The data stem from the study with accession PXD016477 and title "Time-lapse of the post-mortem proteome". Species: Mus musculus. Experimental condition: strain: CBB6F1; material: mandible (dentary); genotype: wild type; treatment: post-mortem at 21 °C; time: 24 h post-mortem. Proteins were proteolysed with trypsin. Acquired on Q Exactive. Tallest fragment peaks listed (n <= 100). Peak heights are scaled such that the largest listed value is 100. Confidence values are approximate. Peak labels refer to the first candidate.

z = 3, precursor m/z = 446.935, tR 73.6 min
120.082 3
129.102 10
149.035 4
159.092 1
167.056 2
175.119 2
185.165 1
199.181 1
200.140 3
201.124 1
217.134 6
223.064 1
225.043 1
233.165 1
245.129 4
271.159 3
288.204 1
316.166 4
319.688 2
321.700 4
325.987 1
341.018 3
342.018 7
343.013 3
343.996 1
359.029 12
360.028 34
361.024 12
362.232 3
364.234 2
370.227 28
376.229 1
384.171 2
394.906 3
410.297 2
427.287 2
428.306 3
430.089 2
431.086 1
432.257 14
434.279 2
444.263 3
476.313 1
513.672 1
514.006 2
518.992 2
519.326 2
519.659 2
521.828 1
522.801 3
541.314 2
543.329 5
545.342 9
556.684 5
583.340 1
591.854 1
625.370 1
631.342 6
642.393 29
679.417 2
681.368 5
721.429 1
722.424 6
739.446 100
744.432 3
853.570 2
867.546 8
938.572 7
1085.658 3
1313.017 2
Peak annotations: y1 175.119, y2 288.204, y4 432.257, y5 545.342, y6 642.393, y6^2+ 321.700, y7 739.446, y7^2+ 370.227, y8 867.546, y8^2+ 434.279, y9 938.572, y10 1085.658, y10^2+ 543.329, y11^2+ 591.854, y11^3+ 394.906, y6-NH3 625.370, y7-H2O 721.429, y7-NH3 722.424, y11-NH3^2+ 583.340, a2 129.102, int AK 200.140, int SL 201.124, int PF-CO 217.134, int PF 245.129, int PFA 316.166, int PFAK 444.263, int PFAKP 541.314, immonium F 120.082
ID: GVPFAKPPLGSLR - secure
Molecular formula: C63H103N17O15; Theoretical neutral mass: 1337.7820 Da; Intensity explained: 64%; Backbone bonds with an ion: 10 of 12; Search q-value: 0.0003; Observed mass: 1337.783 Da; Specificity: one end was not made by the enzyme